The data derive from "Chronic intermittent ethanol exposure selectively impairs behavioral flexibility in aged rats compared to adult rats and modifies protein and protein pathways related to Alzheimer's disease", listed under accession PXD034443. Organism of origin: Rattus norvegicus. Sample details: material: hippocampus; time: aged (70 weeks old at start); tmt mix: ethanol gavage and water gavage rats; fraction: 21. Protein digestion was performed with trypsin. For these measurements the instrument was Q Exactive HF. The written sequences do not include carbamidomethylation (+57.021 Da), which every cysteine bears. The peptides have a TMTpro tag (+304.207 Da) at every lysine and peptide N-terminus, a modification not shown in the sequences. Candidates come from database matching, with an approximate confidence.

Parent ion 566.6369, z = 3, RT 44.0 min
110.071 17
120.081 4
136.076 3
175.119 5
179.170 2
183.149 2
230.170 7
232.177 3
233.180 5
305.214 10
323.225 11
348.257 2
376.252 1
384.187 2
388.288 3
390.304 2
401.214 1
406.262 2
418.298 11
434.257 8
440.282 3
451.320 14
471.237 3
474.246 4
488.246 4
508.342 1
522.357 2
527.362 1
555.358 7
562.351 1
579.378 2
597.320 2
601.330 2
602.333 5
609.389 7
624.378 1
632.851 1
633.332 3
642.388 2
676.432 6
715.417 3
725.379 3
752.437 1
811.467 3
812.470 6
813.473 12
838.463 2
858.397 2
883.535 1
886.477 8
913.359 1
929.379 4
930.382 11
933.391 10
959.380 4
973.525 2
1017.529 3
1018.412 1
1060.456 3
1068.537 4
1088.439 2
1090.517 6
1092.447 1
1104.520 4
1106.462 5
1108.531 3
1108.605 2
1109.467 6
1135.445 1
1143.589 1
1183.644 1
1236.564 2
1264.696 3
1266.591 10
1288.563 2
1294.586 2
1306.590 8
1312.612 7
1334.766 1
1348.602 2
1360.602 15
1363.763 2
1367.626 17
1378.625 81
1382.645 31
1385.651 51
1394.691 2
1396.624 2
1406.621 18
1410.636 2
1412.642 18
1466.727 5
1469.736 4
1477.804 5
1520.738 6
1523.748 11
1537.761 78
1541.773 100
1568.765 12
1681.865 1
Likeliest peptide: EYQLNDSAK, carrying a sodium ion in place of a proton (+21.982 Da) at an undetermined site (0.40) or another sequence or form (0.60)
Precursor neutral mass: 1696.889 Da
Peak identities: 451.32 -> y1, 522.36 -> y2, 609.39 -> y3, 973.53 -> y6, 434.26 -> b1, 597.32 -> b2, 725.38 -> b3, 838.46 -> b4, 406.26 -> a1, 136.08 -> Imm-Y, 305.21 -> intact tag